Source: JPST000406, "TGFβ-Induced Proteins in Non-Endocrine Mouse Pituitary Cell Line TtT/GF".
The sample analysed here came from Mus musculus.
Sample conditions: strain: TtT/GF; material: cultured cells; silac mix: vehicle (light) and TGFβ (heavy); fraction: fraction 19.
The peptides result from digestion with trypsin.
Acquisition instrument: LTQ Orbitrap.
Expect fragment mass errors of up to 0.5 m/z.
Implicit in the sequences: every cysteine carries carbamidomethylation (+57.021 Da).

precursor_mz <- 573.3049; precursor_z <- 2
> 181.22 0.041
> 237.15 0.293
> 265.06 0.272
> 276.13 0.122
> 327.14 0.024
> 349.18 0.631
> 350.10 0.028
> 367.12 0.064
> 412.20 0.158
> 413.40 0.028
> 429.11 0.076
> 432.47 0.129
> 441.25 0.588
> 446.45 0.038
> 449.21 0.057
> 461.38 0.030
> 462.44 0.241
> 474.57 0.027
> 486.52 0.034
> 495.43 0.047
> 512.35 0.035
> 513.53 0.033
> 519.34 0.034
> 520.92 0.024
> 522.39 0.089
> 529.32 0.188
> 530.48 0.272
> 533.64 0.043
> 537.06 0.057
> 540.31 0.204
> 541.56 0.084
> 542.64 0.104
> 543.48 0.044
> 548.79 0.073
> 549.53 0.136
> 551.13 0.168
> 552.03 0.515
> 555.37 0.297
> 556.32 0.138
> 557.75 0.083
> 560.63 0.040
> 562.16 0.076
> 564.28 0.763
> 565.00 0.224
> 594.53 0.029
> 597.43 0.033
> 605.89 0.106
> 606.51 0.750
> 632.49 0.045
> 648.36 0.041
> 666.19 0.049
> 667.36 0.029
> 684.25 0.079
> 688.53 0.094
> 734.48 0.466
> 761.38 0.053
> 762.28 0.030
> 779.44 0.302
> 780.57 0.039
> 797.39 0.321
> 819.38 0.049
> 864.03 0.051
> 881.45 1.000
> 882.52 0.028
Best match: TYFQGSLPAR(+6)
Conf.: high
Lower-ranked matches: none close
Modifications: a heavy SILAC label on R10
Elemental formula: C46[13C]6H78N14O15
Mass error: -1.7 ppm
Share of listed intensity explained: 65%
Backbone bonds with an ion: 7 of 9
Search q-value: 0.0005
Protein: 2-iminobutanoate/2-iminopropanoate deaminase (Rida, P52760)
Protein positions: 98-107
Protein's organism: Mus musculus
Precursor neutral mass: 1144.595 Da
What each peak is: 181.22 y1, 237.15 a2, 265.06 b2, 349.18 y3, 350.10 y3+i, 412.20 b3, 413.40 b3+i, 432.47 y8-18^2, 441.25 y8^2, 462.44 y4, 512.35 a4, 522.39 b4-18, 540.31 b4, 549.53 y5, 564.28 prec-18^2, 597.43 b5, 606.51 y6, 666.19 b6-18, 684.25 b6, 734.48 y7, 779.44 b7-18, 780.57 b7-18+i, 797.39 b7, 881.45 y8, 882.52 y8+i